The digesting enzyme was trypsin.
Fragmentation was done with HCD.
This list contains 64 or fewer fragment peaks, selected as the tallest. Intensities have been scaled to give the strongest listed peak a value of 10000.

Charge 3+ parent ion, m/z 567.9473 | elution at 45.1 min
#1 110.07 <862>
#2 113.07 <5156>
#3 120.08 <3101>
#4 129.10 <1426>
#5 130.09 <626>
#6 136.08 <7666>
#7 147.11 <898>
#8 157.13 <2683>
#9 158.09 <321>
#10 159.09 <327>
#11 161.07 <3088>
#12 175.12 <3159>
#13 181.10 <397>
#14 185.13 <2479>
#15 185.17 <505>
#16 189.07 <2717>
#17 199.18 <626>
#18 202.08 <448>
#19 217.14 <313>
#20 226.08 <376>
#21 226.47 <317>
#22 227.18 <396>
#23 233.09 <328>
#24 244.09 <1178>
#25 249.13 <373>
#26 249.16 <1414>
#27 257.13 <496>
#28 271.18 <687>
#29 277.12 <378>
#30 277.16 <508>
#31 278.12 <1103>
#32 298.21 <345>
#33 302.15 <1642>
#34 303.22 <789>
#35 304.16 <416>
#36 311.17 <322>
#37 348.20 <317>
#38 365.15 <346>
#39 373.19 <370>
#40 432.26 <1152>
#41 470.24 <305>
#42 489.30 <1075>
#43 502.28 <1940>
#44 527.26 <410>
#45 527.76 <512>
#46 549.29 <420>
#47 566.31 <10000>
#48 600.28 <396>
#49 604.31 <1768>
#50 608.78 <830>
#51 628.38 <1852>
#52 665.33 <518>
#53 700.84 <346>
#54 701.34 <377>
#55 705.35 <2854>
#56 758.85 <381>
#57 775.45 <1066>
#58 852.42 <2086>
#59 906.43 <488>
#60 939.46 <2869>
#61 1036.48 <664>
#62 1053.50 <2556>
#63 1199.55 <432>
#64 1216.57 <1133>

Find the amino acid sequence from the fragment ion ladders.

The neutral mass is 1700.820 Da for the 3+ precursor at m/z 567.9473.

From a start of water plus a proton (19.018), the y ions read from the C-terminal end:
y1 175.12: +156.10 = R
y2 303.22: +128.10 = K
y3 432.26: +129.04 = E
y5 604.31: +172.05 = a gap consistent with D + G
y6 705.35: +101.04 = T
y7 852.42: +147.07 = F
y8 939.46: +87.04 = S
y9 1053.50: +114.04 = N
y10 1216.57: +163.07 = Y
Remainder from the last y ion to MH+: 485.26 = a gap, not read here

Here is the b series, read from the N-terminus and starting from a proton (1.007):
b2 189.07: +188.06 = a gap consistent with G + M, or S + T
b3 302.15: +113.08 = L/I
b4 373.19: +71.04 = A

Between the cleavages of b 373.19 and y 1216.57, by the precursor mass: 113.07 = L/I

Putting the steps together: {188.06}LALYNSFT{172.05}EKR. This is not a full sequence. Leu and Ile weigh the same, so both are written L.

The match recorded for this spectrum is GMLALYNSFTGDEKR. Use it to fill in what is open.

188.06: GM, 188.062 by calculation
172.05: GD, 172.048 by calculation
Calculated mass 1700.819 Da; observed 1700.820 Da.

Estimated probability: 0.99
Peak annotations:
120.08 → imm F
136.08 → imm Y
157.13 → int(LA-CO)
158.09 → y(1)-NH3
161.07 → a(2)
175.12 → y(1)
185.13 → int(LA)
189.07 → b(2)
202.08 → int(NS)
249.13 → int(FT)
249.16 → int(LY-CO)
277.16 → int(LY)
278.12 → int(YN)
298.21 → int(LAL)
302.15 → b(3)
303.22 → y(2)
348.20 → int(ALY)
365.15 → int(YNS)
373.19 → b(4)
432.26 → y(3)
470.24 → y(8)^2
527.26 → y(9)^2
527.76 → y(9)^2 M+1
604.31 → y(5)
608.78 → y(10)^2
665.33 → y(11)^2
700.84 → y(12)^2
701.34 → y(12)^2 M+1
705.35 → y(6)
852.42 → y(7)
939.46 → y(8)
1036.48 → y(9)-NH3
1053.50 → y(9)
1199.55 → y(10)-NH3
1216.57 → y(10)